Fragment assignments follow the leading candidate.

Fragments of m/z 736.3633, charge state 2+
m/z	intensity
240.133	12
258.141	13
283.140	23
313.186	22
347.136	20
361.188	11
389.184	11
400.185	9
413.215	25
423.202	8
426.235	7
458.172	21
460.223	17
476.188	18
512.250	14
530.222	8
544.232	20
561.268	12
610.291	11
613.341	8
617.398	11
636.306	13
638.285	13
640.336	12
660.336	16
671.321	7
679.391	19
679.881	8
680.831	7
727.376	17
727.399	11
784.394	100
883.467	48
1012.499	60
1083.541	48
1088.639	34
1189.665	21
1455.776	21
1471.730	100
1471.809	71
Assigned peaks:
y3+ 413.22
y6+ 640.34
y7+ 727.38
y8+ 784.39
y9+ 883.47
y10+ 1012.50
y11+ 1083.54
y13++ 636.31
b3+ 258.14
b4+ 389.18
b5+ 460.22
y14-NH3++ 671.32
b3-H2O+ 240.13
a4+ 361.19
SGMA internal 347.14
Match: LSGMAEVGSGGLHEK
Certainty: confident, 99%
Other contenders: none
Modified residues: none; Elemental formula: C61H102N18O22S; Precursor mass error: -1.1 ppm; Neutral mass: 1470.712 Da

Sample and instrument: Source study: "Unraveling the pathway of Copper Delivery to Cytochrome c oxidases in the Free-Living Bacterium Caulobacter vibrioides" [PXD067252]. Derived from Caulobacter vibrioides NA1000. Conditions of this sample: strain: NA1000; material: whole cells. The peptides result from digestion with trypsin. Analysis was carried out on timsTOF Pro.